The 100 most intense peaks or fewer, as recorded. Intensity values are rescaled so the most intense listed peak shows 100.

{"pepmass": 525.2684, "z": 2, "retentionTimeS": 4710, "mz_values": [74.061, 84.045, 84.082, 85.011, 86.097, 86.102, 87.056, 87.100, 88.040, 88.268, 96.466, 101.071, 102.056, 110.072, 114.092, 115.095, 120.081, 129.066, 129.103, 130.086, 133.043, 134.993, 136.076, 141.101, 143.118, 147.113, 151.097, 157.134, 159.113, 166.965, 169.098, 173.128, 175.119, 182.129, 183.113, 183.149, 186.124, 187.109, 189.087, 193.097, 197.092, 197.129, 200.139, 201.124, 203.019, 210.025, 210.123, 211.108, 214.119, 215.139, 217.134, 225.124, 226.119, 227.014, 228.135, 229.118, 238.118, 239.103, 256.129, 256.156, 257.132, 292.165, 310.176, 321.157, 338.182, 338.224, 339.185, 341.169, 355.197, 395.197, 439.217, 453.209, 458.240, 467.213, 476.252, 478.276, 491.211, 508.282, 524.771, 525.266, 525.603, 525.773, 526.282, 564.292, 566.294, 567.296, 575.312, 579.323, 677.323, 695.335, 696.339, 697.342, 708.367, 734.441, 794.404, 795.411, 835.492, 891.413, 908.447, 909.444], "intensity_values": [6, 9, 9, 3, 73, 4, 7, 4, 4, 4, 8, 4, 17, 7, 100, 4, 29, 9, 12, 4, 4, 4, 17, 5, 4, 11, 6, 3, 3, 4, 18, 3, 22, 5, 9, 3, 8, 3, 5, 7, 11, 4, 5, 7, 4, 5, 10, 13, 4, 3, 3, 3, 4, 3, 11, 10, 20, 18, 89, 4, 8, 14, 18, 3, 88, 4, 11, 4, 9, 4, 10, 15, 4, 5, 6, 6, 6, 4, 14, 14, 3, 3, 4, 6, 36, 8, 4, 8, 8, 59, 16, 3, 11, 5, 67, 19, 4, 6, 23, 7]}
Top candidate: [+42.0106]-VNVELDYR (75%)
Neutral mass: 1048.522 Da
Assigned peaks: E-H2O immonium at 84.05, L/I immonium at 86.10, N immonium at 87.06, L/I immonium isotope at 87.10, D immonium at 88.04, E immonium at 102.06, a1 at 114.09, a1 isotope at 115.10, Y immonium at 136.08, y1 at 175.12, int NV-CO at 186.12, int VE-CO at 201.12, int VE-H2O at 211.11, int NV at 214.12, a2 at 228.14, int VE at 229.12, b2-H2O at 238.12, b2-NH3 at 239.10, b2 at 256.13, b2 isotope at 257.13, y2-NH3 at 321.16, y2 at 338.18, y2 isotope at 339.19, b3 at 355.20, y3 at 453.21, b4-NH3 at 467.21, precursor++ at 525.27, y4 at 566.29, y4 isotope at 567.30, y5-H2O at 677.32, y5 at 695.34, y5 isotope at 696.34, y5 2nd isotope at 697.34, y6 at 794.40, y6 isotope at 795.41, y7-NH3 at 891.41, y7 at 908.45, y7 isotope at 909.44

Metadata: Species listed for the study: Caenorhabditis briggsae and Pristionchus pacificus. The sample: material: whole animals (gravid adults); genotype: wild type; treatment: IgG control (rabbit IgG); time: adult; extract: immunoprecipitation. Digest: trypsin. For these measurements the instrument was Q Exactive Plus and fragmentation was done by HCD.